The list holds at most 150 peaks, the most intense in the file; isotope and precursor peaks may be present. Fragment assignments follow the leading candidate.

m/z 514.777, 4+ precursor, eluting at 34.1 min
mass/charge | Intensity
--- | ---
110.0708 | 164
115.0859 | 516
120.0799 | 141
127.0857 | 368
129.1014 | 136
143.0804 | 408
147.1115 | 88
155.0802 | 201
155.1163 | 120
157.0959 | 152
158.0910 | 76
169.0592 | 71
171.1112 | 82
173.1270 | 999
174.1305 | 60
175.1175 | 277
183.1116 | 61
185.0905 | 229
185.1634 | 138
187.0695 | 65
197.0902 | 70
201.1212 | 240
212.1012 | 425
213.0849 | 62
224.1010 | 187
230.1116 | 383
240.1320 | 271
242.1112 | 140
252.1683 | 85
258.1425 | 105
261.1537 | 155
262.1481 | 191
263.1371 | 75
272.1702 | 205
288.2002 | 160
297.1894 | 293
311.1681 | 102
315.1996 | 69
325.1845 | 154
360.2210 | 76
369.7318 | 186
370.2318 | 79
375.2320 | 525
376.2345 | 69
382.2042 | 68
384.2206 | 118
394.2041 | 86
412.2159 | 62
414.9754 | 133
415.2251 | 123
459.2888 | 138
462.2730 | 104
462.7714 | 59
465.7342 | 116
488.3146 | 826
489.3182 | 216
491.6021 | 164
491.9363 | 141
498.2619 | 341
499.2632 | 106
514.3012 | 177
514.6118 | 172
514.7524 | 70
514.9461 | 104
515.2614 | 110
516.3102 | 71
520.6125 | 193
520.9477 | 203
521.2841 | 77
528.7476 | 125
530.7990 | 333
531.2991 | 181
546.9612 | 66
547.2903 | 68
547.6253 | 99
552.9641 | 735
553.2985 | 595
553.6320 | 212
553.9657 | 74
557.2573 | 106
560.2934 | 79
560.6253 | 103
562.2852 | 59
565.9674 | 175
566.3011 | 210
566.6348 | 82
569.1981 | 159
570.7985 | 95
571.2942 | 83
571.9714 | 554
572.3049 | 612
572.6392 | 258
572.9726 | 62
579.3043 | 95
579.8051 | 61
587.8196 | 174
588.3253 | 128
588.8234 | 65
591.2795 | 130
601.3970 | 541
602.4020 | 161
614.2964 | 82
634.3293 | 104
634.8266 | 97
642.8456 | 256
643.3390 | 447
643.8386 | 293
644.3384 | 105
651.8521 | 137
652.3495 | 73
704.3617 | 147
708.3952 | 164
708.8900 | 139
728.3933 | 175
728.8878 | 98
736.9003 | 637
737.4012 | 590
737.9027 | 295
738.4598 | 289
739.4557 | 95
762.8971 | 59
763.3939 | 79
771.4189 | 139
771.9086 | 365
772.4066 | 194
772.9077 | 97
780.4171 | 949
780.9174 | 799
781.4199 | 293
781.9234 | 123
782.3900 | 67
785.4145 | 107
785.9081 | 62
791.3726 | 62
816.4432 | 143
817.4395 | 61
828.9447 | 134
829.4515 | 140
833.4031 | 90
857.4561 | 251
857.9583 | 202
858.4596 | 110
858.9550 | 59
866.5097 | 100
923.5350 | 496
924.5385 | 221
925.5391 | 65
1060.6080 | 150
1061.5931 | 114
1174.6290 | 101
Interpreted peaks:
110.0708	imm. H
115.0859	a2
127.0857	internal GP-CO
143.0804	b2
155.0802	internal GP
157.0959	internal PS-CO
158.0910	y1-NH3
171.1112	internal LG
173.1270	internal SL-CO
174.1305	internal SL-CO iso1
175.1175	y1
183.1116	internal SL-H2O
185.0905	internal PS
201.1212	internal SL
212.1012	b3-H2O
224.1010	internal GPS-H2O
230.1116	b3
240.1320	internal SLG-H2O
242.1112	internal GPS
258.1425	internal SLG
262.1481	y2
325.1845	b4-H2O
369.7318	y6²⁺
370.2318	y6²⁺ iso1
375.2320	y3
376.2345	y3 iso1
382.2042	b5-H2O
462.2730	y8²⁺
462.7714	y8²⁺ iso1
488.3146	y4
489.3182	y4 iso1
491.6021	y13³⁺
491.9363	y13³⁺ iso1
520.6125	y14³⁺
520.9477	y14³⁺ iso1
521.2841	y14³⁺ iso2
530.7990	y9²⁺
531.2991	y9²⁺ iso1
552.9641	y15³⁺
553.2985	y15³⁺ iso1
553.6320	y15³⁺ iso2
553.9657	y15³⁺ iso3
571.9714	y16³⁺
572.3049	y16³⁺ iso1
572.6392	y16³⁺ iso2
572.9726	y16³⁺ iso3
579.3043	y10-NH3²⁺
579.8051	y10-NH3²⁺ iso1
587.8196	y10²⁺
588.3253	y10²⁺ iso1
588.8234	y10²⁺ iso2
601.3970	y5
602.4020	y5 iso1
642.8456	y11-H2O²⁺
643.3390	y11-NH3²⁺
643.8386	y11-NH3²⁺ iso1
644.3384	y11-NH3²⁺ iso2
651.8521	y11²⁺
652.3495	y11²⁺ iso1
708.3952	y12²⁺
728.3933	y13-NH3²⁺
736.9003	y13²⁺
737.4012	y13²⁺ iso1
737.9027	y13²⁺ iso2
738.4598	y6
771.4189	y14-H2O²⁺
771.9086	y14-NH3²⁺
772.4066	y14-NH3²⁺ iso1
772.9077	y14-NH3²⁺ iso2
780.4171	y14²⁺
780.9174	y14²⁺ iso1
781.4199	y14²⁺ iso2
781.9234	y14²⁺ iso3
828.9447	y15²⁺
829.4515	y15²⁺ iso1
857.4561	y16²⁺
857.9583	y16²⁺ iso1
858.4596	y16²⁺ iso2
858.9550	y16²⁺ iso3
866.5097	y7
923.5350	y8
924.5385	y8 iso1
925.5391	y8 iso2
1174.6290	y10
Top candidate: AASLGPSGLQNHGQHLILSR
Estimated probability: 99%
Elemental formula: C88H146N30O27; Theoretical neutral mass: 2055.0974 Da; Backbone bonds with an ion: 18 of 19; Source protein: Ligand-dependent corepressor (LCOR, Q96JN0); Taxon: Homo sapiens; Observed mass: 2055.079 Da; Residues whose order the peaks leave open: none

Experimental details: The sample was taken from Homo sapiens. The data were collected using HCD fragmentation.